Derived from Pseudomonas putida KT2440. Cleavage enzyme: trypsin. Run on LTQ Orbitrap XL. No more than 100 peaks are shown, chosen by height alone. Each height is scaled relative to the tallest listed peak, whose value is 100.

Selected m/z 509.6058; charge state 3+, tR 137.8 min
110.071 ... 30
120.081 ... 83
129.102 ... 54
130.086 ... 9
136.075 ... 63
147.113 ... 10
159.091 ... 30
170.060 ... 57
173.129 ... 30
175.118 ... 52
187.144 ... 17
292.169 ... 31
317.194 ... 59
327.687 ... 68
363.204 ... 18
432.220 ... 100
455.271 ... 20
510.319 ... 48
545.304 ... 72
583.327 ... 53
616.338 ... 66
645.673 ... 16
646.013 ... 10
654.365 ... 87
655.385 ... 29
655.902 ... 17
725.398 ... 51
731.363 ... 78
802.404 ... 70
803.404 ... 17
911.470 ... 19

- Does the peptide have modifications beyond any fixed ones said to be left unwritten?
  No, none.

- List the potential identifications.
  NRALQAAADALDAAR
Estimated confidence: confident

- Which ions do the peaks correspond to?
  y_1 (175.118), b_5++ (292.169), y_3 (317.194), b_6++ (327.687), b_7++ (363.204), y_4 (432.220), b_4 (455.271), y_5 (545.304), b_5 (583.327), y_6 (616.338), b_6 (654.365), b_7 (725.398), y_7 (731.363), y_8 (802.404), y_8 iso1 (803.404), b_9 (911.470)

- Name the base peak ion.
  m/z 432.220 = y_4; the last 4 residues (DAAR), charge 1+.